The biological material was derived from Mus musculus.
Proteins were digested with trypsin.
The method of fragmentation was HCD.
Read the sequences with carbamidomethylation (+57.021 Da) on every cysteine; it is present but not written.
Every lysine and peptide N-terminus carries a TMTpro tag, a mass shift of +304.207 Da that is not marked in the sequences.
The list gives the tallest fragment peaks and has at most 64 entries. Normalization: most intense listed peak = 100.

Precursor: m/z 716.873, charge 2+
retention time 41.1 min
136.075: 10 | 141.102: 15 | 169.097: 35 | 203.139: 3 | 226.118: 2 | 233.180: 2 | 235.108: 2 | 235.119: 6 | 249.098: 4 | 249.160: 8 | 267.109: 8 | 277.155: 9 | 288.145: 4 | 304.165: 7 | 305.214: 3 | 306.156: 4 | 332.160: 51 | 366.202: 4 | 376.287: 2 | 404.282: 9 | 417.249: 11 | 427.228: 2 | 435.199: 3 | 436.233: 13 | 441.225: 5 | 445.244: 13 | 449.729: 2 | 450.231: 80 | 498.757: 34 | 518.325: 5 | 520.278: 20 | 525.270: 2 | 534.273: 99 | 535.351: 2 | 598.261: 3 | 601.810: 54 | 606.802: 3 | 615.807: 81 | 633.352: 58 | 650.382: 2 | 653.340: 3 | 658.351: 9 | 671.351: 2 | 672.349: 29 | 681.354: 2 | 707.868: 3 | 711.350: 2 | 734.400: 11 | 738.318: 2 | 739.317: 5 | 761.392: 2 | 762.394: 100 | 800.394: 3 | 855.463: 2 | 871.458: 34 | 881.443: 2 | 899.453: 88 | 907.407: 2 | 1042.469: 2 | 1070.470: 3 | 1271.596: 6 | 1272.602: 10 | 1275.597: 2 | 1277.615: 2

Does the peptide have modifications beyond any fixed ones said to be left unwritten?
Nope.

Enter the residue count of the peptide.
Residues: 10.

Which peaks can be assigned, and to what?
[(136.075, "Y immonium"), (141.102, "int. PA-CO"), (169.097, "int. PA"), (203.139, "y2"), (235.108, "int. AY"), (235.119, "int. HP"), (249.098, "int. EH-H2O"), (249.160, "int. YL-CO"), (267.109, "int. EH"), (277.155, "int. YL"), (305.214, "tag ion"), (306.156, "int. HPA"), (332.160, "int. PAY"), (366.202, "y3"), (376.287, "a1"), (404.282, "b1"), (435.199, "int. EHPA"), (441.225, "b5-H2O^2+"), (445.244, "int. PAYL"), (450.231, "b5^2+"), (498.757, "b6^2+"), (518.325, "b2"), (525.270, "b7-H2O^2+"), (534.273, "b7^2+"), (606.802, "b8-H2O^2+"), (615.807, "b8^2+"), (633.352, "b3"), (671.351, "y6"), (672.349, "b9^2+"), (707.868, "p-H2O^2+"), (734.400, "a4"), (762.394, "b4"), (800.394, "y7"), (871.458, "a5"), (881.443, "b5-H2O"), (899.453, "b5")]

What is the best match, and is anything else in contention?
VNDEHPAYLA 99%

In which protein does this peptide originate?
Dynamin-like GTPase OPA1, mitochondrial (Opa1, P58281), residues 801 to 810 (shared; other genes: 1).

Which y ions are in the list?
y2, y3, y6 and y7.

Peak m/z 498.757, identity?
m/z 498.757, ion b6^2+, the first 6 residues (VNDEHP), charge 2+.

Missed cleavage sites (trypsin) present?
The peptide contains none.